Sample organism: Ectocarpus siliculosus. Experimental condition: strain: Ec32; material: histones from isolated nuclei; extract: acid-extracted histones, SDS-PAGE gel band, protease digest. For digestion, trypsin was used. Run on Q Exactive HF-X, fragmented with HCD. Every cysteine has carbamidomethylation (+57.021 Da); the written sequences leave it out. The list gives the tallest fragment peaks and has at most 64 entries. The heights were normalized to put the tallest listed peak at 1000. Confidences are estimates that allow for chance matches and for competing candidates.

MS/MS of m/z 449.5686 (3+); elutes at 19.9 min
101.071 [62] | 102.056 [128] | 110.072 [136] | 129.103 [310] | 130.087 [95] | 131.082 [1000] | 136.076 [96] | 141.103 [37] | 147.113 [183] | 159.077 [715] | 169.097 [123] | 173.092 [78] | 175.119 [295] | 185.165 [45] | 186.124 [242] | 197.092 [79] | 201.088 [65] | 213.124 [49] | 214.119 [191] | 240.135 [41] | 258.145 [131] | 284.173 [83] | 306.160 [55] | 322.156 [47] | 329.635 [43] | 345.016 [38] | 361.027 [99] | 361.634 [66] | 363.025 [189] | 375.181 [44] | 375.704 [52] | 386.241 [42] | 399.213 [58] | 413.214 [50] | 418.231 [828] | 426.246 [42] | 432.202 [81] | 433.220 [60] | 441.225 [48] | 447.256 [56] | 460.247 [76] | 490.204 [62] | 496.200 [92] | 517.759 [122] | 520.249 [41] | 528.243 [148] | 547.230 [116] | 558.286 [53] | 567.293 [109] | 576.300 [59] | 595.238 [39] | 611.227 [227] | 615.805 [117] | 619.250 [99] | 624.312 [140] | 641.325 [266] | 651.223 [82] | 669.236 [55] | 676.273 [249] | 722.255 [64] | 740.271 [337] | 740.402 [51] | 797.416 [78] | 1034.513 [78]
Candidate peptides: {"VNVDTNKETAQK": "very strong, 99%"}
Mods: none
Elemental formula: C55H95N17O22
Monoisotopic mass: 1345.6838 Da
Precursor error: +0.2 ppm
Share of listed intensity explained: 25%
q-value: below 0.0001
Protein match: Thioredoxin domain-containing protein (Esi_0118_0045, D7FI80)
Residues: 191-202
Order taken from the database: T5-K7, T9-Q11
Peak labels:
101.071	imm(Q)
102.056	imm(E)
129.103	y1-H2O
130.087	y1-NH3
147.113	y1
186.124	a2
197.092	b2-NH3
214.119	b2
258.145	y2-NH3
447.256	y4
460.247	y8++
517.759	y9++
558.286	y5-H2O
567.293	y10++
576.300	y5
615.805	y11-NH3++
624.312	y11++
1034.513	y9
Likely also present: TGVIDEHK, 2+, precursor 449.74. Ions: b2 159.077, y2 284.173, y3 413.214, y4 528.243, y5 641.325, y7 797.416